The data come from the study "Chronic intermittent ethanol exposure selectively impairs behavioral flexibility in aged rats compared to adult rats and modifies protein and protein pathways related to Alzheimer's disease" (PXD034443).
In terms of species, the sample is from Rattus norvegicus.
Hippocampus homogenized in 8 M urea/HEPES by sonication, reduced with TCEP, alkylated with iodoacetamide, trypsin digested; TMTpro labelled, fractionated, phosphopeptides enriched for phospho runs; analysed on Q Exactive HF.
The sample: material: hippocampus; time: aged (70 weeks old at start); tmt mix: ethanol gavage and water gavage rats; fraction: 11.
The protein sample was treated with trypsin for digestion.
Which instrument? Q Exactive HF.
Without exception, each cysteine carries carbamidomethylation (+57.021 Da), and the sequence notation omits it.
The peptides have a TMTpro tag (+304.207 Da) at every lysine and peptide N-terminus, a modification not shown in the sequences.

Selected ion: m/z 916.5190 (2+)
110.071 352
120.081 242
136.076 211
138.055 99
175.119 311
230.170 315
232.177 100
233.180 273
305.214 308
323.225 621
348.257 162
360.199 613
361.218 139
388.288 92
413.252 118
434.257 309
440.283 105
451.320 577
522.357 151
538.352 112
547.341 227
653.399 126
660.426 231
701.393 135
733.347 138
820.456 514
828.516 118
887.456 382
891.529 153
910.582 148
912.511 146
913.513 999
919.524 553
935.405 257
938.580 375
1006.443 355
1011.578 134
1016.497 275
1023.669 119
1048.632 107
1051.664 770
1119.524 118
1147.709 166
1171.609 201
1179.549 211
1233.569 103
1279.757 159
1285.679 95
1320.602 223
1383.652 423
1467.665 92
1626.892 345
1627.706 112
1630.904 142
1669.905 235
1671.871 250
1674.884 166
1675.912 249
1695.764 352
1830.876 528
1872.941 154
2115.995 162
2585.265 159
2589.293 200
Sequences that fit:
  ELICVPYMAK: low
  EIICVPYMAK: low
Neutral mass: 1831.023 Da
Labelled peaks for the leading candidate: [(451.320, "y1"), (522.357, "y2"), (653.399, "y3"), (913.513, "y5"), (434.257, "b1"), (547.341, "b2"), (660.426, "b3"), (820.456, "b4"), (919.524, "b5"), (891.529, "a5"), (136.076, "imm. Y"), (305.214, "cleaved tag")]